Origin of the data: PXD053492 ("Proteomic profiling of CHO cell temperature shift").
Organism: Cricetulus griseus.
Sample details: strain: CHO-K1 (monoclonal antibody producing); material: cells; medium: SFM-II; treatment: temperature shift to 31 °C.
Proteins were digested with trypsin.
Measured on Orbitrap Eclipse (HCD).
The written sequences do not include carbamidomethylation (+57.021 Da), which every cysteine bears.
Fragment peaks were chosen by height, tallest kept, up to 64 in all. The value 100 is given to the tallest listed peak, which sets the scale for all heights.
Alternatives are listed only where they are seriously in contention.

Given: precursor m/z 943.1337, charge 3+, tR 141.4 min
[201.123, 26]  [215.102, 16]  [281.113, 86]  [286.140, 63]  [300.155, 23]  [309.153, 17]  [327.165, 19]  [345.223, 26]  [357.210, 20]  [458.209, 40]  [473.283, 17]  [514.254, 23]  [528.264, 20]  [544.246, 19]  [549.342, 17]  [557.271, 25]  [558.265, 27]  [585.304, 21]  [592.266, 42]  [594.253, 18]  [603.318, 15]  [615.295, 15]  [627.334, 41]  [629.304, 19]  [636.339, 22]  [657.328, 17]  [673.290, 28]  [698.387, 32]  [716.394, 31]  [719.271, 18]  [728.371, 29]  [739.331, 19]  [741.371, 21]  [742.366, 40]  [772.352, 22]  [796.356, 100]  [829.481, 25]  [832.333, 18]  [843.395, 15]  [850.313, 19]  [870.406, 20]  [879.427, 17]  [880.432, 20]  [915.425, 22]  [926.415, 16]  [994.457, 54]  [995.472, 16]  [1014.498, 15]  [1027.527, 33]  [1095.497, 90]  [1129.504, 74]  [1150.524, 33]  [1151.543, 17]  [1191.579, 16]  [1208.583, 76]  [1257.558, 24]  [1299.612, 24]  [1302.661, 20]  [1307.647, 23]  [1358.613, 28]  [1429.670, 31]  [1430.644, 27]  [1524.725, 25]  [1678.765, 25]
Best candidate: VTDIEGLLDALYGCVLTDDQYQAVR
Certainty: confident
Modifications: only the fixed ones
Chemical formula: C123H195N31O43S
Monoisotopic mass: 2826.3746 Da
Share of listed intensity explained: 28%
Order not fixed by the main ion series: V1-T2, D3-E5, L8-A10, L11-Y12, G13-C14, D19-Q20, A23-R25
Peaks accounted for:
345.223: y3
473.283: y4
636.339: y5
879.427: y7
994.457: y8
1095.497: y9
1208.583: y10
1307.647: y11
1524.725: y13
201.123: b2
558.265: b5
615.295: b6
728.371: b7
1027.527: b10
1191.579: y10-17
300.155: int. IEG
Probably mixed in: VDAVEIDPSMLEVATQWFGFSQSDR, charge 3, m/z 943.10; its peaks: b2 215.102, b3 286.140, y5 592.266, b6 627.334, y6 739.331, y7 796.356, y9 1129.504, y10 1257.558, b12 1299.612, y11 1358.613